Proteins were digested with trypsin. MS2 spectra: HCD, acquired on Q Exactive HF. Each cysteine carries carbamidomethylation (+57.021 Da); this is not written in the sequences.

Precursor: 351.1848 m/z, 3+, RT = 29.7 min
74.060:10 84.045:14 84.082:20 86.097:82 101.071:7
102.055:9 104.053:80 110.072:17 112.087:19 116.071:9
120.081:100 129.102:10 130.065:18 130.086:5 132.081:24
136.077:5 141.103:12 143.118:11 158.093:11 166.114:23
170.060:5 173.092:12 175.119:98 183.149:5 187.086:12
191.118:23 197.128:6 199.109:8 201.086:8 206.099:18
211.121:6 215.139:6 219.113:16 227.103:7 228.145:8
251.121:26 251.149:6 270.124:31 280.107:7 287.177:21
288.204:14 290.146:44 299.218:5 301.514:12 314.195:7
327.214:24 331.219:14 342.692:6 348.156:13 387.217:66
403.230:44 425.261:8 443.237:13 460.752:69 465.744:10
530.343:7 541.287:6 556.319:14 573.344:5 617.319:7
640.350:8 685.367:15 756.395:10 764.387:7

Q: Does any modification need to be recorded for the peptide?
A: Nope.

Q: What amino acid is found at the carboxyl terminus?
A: Arginine, written R.

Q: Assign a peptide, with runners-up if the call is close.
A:
1. MFAEIERR | 99%

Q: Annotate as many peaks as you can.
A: 120.081 is imm(F), 175.119 is y1, 86.097 is imm(L/I), 104.053 is imm(M), 460.752 is y7^2+, 387.217 is y6^2+, 251.121 is a2, 166.114 is y2^2+, 191.118 is FA-CO internal, 287.177 is y4^2+, 112.087 is imm(R-NH3), 219.113 is FA internal, 685.367 is y5-NH3, 556.319 is y4-NH3, 331.219 is y2, 84.045 is imm(E-H2O), 443.237 is y3-NH3, 348.156 is FAE internal, 173.092 is AE-CO internal, 158.093 is y1-NH3, 756.395 is y6-NH3, 102.055 is imm(E), 201.086 is AE internal, 314.195 is y2-NH3, 342.692 is y5-H2O^2+, 573.344 is y4

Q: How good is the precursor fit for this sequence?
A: Using the theoretical m/z of 351.1833, one obtains an error of +4.3 ppm.